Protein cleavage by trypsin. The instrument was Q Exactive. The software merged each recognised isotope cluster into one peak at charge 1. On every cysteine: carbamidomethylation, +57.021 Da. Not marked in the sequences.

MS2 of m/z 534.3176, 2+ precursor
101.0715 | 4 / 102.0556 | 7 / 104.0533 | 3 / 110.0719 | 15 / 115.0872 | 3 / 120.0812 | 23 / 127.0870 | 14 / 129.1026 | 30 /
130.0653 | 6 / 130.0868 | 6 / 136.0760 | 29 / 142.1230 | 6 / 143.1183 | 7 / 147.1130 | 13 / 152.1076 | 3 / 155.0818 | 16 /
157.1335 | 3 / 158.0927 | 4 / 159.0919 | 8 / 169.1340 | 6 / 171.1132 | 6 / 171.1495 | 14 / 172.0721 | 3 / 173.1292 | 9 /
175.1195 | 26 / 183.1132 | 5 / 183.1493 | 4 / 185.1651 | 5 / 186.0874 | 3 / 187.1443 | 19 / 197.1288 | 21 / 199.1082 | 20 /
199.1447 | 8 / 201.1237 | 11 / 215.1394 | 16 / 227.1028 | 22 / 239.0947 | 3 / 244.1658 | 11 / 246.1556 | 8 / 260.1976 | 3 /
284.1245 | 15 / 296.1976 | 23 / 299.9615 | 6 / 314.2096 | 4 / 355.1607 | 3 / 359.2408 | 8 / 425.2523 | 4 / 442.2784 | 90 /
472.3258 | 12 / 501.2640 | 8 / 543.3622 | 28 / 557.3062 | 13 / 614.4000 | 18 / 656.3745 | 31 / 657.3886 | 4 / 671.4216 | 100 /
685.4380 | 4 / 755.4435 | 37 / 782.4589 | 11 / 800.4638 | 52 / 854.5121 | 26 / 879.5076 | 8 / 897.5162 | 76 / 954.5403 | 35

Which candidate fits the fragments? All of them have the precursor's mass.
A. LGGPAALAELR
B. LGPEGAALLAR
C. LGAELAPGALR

B, which is LGPEGAALLAR.

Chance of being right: 0.90
Peaks accounted for:
| m/z | ion |
|---|---|
| 102.0556 | immonium E |
| 143.1183 | a2 |
| 158.0927 | y1-17 |
| 171.1132 | b2 |
| 175.1195 | y1 |
| 246.1556 | y2 |
| 284.1245 | GPE internal |
| 355.1607 | PEGA internal |
| 359.2408 | y3 |
| 472.3258 | y4 |
| 543.3622 | y5 |
| 614.4000 | y6 |
| 671.4216 | y7 |
| 782.4589 | y8-18 |
| 800.4638 | y8 |
| 879.5076 | y9-18 |
| 897.5162 | y9 |
| 954.5403 | y10 |